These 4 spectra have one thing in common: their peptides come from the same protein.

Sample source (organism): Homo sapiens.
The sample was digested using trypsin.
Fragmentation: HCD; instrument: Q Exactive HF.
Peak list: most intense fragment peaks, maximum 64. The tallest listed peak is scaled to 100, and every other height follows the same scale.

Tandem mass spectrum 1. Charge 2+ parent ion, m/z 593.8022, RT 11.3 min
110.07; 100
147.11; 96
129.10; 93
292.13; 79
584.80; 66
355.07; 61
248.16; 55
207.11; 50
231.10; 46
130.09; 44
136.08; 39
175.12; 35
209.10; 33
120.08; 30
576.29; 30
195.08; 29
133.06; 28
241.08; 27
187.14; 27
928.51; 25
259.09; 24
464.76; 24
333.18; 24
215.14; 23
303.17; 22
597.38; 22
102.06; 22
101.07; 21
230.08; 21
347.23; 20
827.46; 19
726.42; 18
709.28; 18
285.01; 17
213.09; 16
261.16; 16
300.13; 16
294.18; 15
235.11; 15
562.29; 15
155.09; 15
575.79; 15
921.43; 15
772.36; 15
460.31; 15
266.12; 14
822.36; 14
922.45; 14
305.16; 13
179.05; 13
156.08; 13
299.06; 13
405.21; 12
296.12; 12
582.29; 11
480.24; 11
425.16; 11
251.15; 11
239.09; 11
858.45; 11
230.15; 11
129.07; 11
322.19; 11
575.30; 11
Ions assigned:
* 147.11 = y1 +K
* 248.16 = y2 +T
* 347.23 = y3 +V
* 460.31 = y4 +L
* 726.42 = y6 +EH
* 827.46 = y7 +T
* 928.51 = y8 +T
* 464.76 = y8 2+
* 259.09 = b2 +EE
* 129.10 = y1-H2O
* 130.09 = y1-NH3
* 230.15 = y2-H2O
* 241.08 = b2-H2O
* 709.28 = b6-H2O
* 822.36 = b7-H2O
* 921.43 = b8-H2O
* 102.06 = a1
* 231.10 = a2
* 584.80 = p-H2O 2+
* 251.15 = HL internal
* 110.07 = imm H
Candidate: EETTEHLVTK (firm)

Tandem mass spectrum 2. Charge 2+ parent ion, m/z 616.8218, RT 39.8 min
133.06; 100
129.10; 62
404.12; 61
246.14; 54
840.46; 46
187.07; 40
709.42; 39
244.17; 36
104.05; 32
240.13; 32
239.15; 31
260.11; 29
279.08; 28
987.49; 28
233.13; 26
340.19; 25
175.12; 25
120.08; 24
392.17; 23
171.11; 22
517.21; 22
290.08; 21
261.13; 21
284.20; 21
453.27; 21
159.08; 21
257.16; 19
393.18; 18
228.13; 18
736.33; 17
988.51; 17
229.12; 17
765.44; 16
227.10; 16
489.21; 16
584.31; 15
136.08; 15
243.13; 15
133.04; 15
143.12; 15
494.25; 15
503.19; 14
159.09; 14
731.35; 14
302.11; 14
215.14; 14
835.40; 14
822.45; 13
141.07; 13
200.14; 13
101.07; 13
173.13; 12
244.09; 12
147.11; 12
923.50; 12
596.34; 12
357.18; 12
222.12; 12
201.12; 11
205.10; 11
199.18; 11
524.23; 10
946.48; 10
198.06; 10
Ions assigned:
* 133.06 = y1 +N
* 246.14 = y2 +L
* 393.18 = y3 +M[+15.9949]
* 524.23 = y4 +M
* 257.16 = b2 +KQ
* 596.34 = b5 +PEL
* 709.42 = b6 +L
* 840.46 = b7 +M
* 987.49 = b8 +M[+15.9949]
* 494.25 = b8 2+
* 228.13 = y2-H2O
* 229.12 = y2-NH3
* 239.15 = b2-H2O
* 240.13 = b2-NH3
* 822.45 = b7-H2O
* 923.50 = b8-CH4SO
* 340.19 = PEL internal
* 392.17 = LMM[+15.9949] internal
* 453.27 = PELL internal
* 584.31 = PELLM internal
* 731.35 = PELLMM[+15.9949] internal
* 101.07 = imm Q
* 104.05 = imm M
Candidate: KQPELLMM[+15.9949]LN (firm)

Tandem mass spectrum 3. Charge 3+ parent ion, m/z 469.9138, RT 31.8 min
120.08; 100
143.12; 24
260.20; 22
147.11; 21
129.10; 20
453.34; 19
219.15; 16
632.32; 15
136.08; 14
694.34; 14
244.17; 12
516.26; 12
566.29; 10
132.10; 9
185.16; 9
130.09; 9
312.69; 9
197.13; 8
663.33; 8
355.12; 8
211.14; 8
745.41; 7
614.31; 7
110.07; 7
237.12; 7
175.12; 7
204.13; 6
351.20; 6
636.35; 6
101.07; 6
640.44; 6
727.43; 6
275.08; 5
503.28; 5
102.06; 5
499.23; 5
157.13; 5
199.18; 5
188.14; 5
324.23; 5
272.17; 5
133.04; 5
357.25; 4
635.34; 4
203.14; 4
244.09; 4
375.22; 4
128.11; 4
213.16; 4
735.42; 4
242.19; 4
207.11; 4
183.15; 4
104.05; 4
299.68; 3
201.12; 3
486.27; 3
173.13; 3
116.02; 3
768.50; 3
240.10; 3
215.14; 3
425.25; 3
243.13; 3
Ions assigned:
* 147.11 = y1 +K
* 260.20 = y2 +L
* 375.22 = y3 +D
* 503.28 = y4 +Q
* 632.32 = y5 +E
* 745.41 = y6 +L
* 242.19 = b2 +KL
* 516.26 = b4 +NC[+57.0215]
* 663.33 = b5 +F
* 129.10 = y1-H2O
* 130.09 = y1-NH3
* 614.31 = y5-H2O
* 499.23 = b4-NH3
* 101.07 = imm Q
* 102.06 = imm E
* 120.08 = imm F
* 133.04 = imm C(cam)
Candidate: KLNC[+57.0215]FLEQDLK (firm)

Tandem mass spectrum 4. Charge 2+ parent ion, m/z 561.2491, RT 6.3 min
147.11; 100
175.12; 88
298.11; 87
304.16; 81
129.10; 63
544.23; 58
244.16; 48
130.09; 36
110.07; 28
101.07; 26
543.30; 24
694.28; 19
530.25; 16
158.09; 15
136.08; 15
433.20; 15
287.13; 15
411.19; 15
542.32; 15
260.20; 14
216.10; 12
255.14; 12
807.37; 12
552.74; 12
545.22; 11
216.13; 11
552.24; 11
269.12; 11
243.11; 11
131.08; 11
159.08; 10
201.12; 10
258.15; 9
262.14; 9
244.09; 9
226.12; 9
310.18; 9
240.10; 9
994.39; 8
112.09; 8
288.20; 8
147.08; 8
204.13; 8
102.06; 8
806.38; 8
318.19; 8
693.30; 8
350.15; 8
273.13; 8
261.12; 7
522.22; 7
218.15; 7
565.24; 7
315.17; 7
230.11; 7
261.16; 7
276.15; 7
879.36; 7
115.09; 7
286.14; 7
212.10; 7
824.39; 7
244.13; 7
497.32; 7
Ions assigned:
* 147.11 = y1 +K
* 298.11 = y2 +C[+47.9847]
* 411.19 = y3 +L
* 230.11 = b2 +QT
* 824.39 = b7
* 129.10 = y1-H2O
* 130.09 = y1-NH3
* 522.22 = y4-H2O
* 212.10 = b2-H2O
* 350.15 = b3-NH3
* 565.24 = b5-NH3
* 693.30 = b6-H2O
* 694.28 = b6-NH3
* 806.38 = b7-H2O
* 807.37 = b7-NH3
* 101.07 = a1
* 552.24 = p-H2O 2+
* 552.74 = p-NH3 2+
* 102.06 = imm E
* 110.07 = imm H
Candidate: QTHSQELC[+47.9847]K (good)

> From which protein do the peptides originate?
Kinesin-like protein KIF11 (KIF11, P52732).

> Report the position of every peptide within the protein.
QTHSQELCK (716-724), KLNCFLEQDLK (908-918), KQPELLMMLN (954-963), EETTEHLVTK (1036-1045).

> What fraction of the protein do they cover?
40/1056 residues (4%).